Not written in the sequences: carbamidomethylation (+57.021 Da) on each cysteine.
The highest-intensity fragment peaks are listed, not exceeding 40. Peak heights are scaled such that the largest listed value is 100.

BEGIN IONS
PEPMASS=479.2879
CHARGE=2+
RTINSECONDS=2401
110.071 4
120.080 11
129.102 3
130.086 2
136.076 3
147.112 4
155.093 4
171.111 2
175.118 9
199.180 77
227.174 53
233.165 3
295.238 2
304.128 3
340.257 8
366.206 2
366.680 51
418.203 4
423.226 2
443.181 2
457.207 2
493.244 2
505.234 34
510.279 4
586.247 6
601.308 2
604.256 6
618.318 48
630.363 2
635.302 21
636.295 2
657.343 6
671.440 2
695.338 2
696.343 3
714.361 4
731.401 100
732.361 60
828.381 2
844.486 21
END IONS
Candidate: ILLLSQDR, very high, 99%
Mods: none
Calculated monoisotopic mass: 956.5655 Da
Precursor mass error: -4.4 ppm
Explained intensity: 62%
Backbone bonds with an ion: 6 of 7
From protein: Mitogen-activated protein kinase kinase kinase 3 (MAP3K3, Q99759)
Taxon: Homo sapiens
Residues whose order the peaks leave open: Q6-D7
Annotation:
175.118 y1
418.203 y3
505.234 y4
618.318 y5
731.401 y6
366.206 y6++
844.486 y7
227.174 b2
340.257 b3
199.180 a2

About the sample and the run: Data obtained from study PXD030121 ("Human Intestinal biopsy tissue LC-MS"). Material from Homo sapiens was analysed. Sample conditions: material: colon biopsy tissue; clinical group: severe ulcerative colitis; treatment: none (no infliximab history). Digestion of the proteins employed trypsin. MS instrument: Orbitrap Exploris 480 | fragmentation: HCD.